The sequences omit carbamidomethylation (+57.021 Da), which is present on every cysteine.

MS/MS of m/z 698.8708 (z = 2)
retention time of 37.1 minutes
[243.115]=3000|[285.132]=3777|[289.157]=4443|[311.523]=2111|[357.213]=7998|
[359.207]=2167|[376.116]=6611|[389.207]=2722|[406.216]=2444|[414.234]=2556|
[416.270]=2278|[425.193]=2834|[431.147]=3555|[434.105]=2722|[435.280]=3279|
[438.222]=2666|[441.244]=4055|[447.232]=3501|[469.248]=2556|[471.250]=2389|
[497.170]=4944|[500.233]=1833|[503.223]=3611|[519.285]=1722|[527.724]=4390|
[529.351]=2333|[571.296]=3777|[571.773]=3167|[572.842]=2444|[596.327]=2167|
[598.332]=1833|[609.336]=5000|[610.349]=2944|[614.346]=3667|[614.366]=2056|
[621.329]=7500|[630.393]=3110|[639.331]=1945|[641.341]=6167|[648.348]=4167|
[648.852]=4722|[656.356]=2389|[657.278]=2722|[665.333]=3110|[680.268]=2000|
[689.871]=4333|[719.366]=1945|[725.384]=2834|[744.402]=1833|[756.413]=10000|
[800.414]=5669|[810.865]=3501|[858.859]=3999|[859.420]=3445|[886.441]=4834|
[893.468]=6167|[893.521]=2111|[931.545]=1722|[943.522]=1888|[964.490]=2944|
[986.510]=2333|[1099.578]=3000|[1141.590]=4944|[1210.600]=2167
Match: GVVTFHTGYLFR (90%)
Mods: none
Molecular formula: C67H97N17O16
Calculated mass: 1395.7299 Da
Cleavages seen: 5 of 11
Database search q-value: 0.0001
Source protein: Uncharacterized protein (CCNA_00111, A0A0H3C3T1)
Location: 90-101
Protein's organism: Caulobacter vibrioides
Fragment matches:
  598.332 y4
  756.413 y6
  893.468 y7
  447.232 y7^2
  1141.590 y9
  571.296 y9^2
  357.213 b4
  641.341 b6
  438.222 y7-18^2
  689.871 parent-18^2

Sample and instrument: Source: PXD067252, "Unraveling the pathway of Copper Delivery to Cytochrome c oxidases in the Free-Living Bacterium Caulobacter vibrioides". Taxon: Caulobacter vibrioides NA1000. The peptides come from proteins digested with trypsin. Note that the instrument was timsTOF Pro.